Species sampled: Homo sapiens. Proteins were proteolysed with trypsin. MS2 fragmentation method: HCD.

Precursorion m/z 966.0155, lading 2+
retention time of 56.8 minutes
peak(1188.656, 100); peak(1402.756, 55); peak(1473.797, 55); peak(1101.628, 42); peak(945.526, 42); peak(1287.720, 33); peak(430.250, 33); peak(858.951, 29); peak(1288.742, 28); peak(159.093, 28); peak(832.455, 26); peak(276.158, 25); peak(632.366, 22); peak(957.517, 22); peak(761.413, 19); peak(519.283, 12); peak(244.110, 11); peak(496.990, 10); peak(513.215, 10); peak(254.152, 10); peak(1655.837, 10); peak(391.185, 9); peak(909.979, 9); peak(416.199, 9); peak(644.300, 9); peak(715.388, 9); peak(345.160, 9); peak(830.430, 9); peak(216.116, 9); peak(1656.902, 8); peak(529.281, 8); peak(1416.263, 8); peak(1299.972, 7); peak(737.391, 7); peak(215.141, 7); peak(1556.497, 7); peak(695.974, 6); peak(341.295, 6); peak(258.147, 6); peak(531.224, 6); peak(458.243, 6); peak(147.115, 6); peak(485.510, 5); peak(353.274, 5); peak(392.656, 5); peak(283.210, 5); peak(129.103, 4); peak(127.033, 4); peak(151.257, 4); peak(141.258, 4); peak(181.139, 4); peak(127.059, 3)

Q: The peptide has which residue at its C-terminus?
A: K (lysine).

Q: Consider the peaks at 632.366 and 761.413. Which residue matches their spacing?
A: gap=129.047; residue=glutamate (E); residue mass=129.043

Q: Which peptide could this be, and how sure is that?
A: LTGWADVSGVLAELKDEK
Probability correct: 0.99

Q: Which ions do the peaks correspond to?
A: y1-H2O at 129.103; y1 at 147.115; W immonium at 159.093; b2 at 215.141; internal-GW-CO at 216.116; internal-GW at 244.110; b3-H2O at 254.152; y2-H2O at 258.147; y2 at 276.158; internal-TGW at 345.160; y3 at 391.185; internal-TGWA at 416.199; a4 at 430.250; b4 at 458.243; y4 at 519.283; b5 at 529.281; y5 at 632.366; b6 at 644.300; y14++ at 737.391; y6 at 761.413; y15++ at 830.430; y7 at 832.455; y16++ at 858.951; y8 at 945.526; prec-NH3++ at 957.517; y10 at 1101.628; y11 at 1188.656; y12 at 1287.720; y13 at 1402.756; y14 at 1473.797

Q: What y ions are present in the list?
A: y1, y2, y3, y4, y5, y6, y7, y8, y10, y11, y12, y13, y14, y15 and y16.

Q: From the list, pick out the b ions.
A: b2, b4, b5 and b6.